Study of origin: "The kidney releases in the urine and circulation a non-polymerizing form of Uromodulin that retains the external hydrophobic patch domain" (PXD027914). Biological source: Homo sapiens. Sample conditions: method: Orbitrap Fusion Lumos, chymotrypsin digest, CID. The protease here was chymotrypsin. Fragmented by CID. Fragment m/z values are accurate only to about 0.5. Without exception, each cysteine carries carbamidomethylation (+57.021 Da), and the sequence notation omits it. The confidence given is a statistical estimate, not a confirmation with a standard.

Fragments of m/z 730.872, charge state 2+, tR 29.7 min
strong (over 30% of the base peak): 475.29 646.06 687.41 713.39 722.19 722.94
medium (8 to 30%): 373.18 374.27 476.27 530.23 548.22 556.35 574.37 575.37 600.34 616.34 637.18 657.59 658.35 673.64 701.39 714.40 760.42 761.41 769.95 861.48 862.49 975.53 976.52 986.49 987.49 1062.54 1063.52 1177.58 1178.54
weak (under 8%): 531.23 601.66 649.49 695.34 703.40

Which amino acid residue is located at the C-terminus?
Arginine, i.e. R.

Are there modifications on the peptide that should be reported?
Nope.

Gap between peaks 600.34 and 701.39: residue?
The spacing of 101.05 matches threonine (T), whose residue mass is 101.05.

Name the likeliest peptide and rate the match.
1. VAIDSNTGEVTAQR, probability 99%

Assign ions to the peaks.
374.27	y3
475.29	y4
574.37	y5
703.40	y6
760.42	y7
861.48	y8
975.53	y9
1062.54	y10
1177.58	y11
646.06	y12++
600.34	b6
701.39	b7
986.49	b10
556.35	y5-H2O
722.19	precursor-H2O++
476.27	y4 M+1
575.37	y5 M+1
761.41	y7 M+1
862.49	y8 M+1
987.49	b10 M+1
1063.52	y10 M+1
1178.54	y11 M+1